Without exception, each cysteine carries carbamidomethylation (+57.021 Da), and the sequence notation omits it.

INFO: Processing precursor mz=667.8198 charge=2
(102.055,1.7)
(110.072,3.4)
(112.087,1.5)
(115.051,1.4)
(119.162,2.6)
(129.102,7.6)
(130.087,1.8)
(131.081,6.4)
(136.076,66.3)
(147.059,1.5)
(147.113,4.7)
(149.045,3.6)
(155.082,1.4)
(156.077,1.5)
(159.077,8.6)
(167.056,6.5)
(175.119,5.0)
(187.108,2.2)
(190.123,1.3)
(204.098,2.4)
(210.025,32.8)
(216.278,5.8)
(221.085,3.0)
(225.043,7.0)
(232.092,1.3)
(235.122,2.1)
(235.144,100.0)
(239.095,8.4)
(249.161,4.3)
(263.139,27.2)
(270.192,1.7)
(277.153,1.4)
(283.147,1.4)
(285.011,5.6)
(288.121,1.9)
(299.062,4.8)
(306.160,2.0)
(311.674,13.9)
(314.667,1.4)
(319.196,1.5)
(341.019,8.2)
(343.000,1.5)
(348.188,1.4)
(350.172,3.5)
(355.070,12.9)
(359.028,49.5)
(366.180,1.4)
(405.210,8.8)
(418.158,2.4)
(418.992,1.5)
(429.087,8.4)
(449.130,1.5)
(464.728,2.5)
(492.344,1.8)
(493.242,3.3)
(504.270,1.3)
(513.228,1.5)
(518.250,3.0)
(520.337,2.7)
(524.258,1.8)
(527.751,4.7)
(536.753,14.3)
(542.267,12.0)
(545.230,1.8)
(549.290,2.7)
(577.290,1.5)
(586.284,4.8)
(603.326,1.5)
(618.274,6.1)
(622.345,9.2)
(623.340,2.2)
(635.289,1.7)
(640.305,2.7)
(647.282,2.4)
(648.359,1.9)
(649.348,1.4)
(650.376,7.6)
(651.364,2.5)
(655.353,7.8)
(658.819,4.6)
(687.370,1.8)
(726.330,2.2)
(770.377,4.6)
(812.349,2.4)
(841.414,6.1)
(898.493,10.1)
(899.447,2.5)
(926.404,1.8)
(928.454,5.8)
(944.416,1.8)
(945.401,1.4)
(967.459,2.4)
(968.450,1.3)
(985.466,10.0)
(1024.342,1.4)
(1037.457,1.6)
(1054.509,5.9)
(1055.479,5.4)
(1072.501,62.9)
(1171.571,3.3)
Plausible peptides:
  YVSGSADLHGSNK	99%
Monoisotopic mass: 1333.6262 Da
Mass error: -0.9 ppm
Bond coverage: 11 of 12
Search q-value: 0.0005
Protein's organism: Ectocarpus siliculosus
Peak labels: 110.072 [imm H] | 129.102 [y1-H2O] | 130.087 [y1-NH3] | 131.081 [int. SA-CO] | 136.076 [imm Y] | 147.113 [y1] | 159.077 [int. SA] | 187.108 [int. VS] | 232.092 [int. SGS] | 235.144 [a2] | 263.139 [b2] | 348.188 [y3] | 350.172 [b3] | 366.180 [int. DLH] | 405.210 [y4] | 464.728 [y9++] | 493.242 [y10++] | 524.258 [y5-H2O] | 527.751 [y11-H2O++] | 536.753 [y11++] | 542.267 [y5] | 577.290 [y12-H2O++] | 586.284 [y12++] | 655.353 [y6] | 658.819 [prec-H2O++] | 770.377 [y7] | 841.414 [y8] | 928.454 [y9] | 967.459 [y10-H2O] | 968.450 [y10-NH3] | 985.466 [y10] | 1055.479 [y11-NH3] | 1072.501 [y11] | 1171.571 [y12]

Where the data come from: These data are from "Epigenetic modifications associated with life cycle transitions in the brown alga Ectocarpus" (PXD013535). Sampled organism(s): Ectocarpus siliculosus. Experimental condition: strain: Ec32; material: histones from isolated nuclei; extract: acid-extracted histones, SDS-PAGE gel band, protease digest. The enzyme used for digestion was trypsin. The peptide ions were fragmented by HCD; the mass spectrometer was Q Exactive HF-X.